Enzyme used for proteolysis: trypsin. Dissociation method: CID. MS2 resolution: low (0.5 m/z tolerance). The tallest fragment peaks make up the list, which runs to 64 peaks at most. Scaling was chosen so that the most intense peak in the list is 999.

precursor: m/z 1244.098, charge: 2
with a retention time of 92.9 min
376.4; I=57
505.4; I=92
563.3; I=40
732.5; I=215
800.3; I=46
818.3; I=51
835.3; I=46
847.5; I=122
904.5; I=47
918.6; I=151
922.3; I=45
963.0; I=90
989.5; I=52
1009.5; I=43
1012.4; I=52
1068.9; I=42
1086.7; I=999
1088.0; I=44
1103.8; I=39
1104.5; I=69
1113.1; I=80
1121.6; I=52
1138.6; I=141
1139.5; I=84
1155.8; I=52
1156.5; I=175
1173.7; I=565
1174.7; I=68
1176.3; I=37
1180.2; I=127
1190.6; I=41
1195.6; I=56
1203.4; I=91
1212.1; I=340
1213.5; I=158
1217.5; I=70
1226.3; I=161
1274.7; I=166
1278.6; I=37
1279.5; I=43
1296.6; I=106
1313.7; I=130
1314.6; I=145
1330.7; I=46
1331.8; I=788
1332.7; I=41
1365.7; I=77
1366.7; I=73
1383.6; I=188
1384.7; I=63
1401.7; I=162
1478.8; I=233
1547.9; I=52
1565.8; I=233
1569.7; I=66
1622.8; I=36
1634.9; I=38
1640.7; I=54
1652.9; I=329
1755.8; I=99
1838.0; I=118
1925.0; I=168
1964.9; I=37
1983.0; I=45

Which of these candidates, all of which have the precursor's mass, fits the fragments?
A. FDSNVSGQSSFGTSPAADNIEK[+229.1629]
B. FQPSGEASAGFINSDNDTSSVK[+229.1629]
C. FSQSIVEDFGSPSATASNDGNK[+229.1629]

Best fit: A

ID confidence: 99%
Ions assigned:
y1 376.4
y2 505.4
y4 732.5
y5 847.5
y6 918.6
y7 989.5
y8 1086.7
y9 1173.7
y10 1274.7
y11 1331.8
y12 1478.8
y13 1565.8
y14 1652.9
y16 1838.0
y17 1925.0
y17^2 963.0
y20^2 1113.1
b5 563.3
b8 835.3
b9 922.3
b10 1009.5
b11 1156.5
b12 1213.5
b13 1314.6
b14 1401.7
b16 1569.7
b17 1640.7
b18 1755.8
b20 1983.0
y9-H2O 1155.8
y11-H2O 1313.7
y13-H2O 1547.9
y14-H2O 1634.9
b8-NH3 818.3
b9-H2O 904.5
b11-H2O 1138.6
b12-H2O 1195.6
b13-H2O 1296.6
b14-H2O 1383.6
b17-H2O 1622.8
b20-H2O 1964.9
y9+i 1174.7
y11+i 1332.7